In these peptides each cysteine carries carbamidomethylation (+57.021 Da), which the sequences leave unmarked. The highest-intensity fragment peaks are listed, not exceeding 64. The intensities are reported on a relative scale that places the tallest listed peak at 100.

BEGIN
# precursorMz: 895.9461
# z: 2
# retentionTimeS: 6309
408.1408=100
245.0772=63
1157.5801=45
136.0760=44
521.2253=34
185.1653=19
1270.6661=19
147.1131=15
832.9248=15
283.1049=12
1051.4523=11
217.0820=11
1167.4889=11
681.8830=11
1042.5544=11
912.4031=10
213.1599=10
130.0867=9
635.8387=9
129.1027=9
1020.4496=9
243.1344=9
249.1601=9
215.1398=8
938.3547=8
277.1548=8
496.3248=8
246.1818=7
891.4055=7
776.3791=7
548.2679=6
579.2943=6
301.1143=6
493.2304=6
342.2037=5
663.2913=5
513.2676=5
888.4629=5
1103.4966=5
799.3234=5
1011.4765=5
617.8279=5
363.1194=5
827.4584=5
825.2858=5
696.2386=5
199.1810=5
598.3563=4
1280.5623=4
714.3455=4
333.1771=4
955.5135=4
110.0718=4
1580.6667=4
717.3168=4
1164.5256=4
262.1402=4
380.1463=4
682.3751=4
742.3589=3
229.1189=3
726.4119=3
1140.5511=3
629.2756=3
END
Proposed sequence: DEYLIN[+0.9840]SQTTEHIVK
P(correct): 98%
Mods: deamidation on N6; Calculated mass: 1789.8734 Da; Cleavages seen: 11 of 14; Protein: Isoleucine--tRNA ligase, mitochondrial (IARS2, Q9NSE4); Position in protein: 541-555; Organism: Homo sapiens; Observed mass: 1789.878 Da; Residues whose order the peaks leave open: D1-E2, T10-E11, H12-I13
Ions assigned: 408.1408 b3, 245.0772 b2, 1157.5801 y10, 136.0760 imm Y, 521.2253 b4, 185.1653 IV-28 internal, 1270.6661 y11, 147.1131 y1, 217.0820 a2, 1042.5544 y9, 213.1599 IV internal, 130.0867 y1-17, 635.8387 y11^2, 129.1027 y1-18, 249.1601 YL-28 internal, 277.1548 YL internal, 496.3248 y4, 246.1818 y2, 579.2943 y10^2, 493.2304 a4, 342.2037 LIN[+0.9840] internal, 513.2676 y9-17^2, 827.4584 y7, 955.5135 y8, 110.0718 imm H, 380.1463 a3, 229.1189 IN[+0.9840] internal, 726.4119 y6, 1140.5511 y10-17

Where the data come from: Sample source (organism): Homo sapiens. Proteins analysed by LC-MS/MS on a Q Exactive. Experimental condition: method: Q Exactive, LC-MS/MS. Proteolysis was carried out with trypsin. Fragmentation by HCD.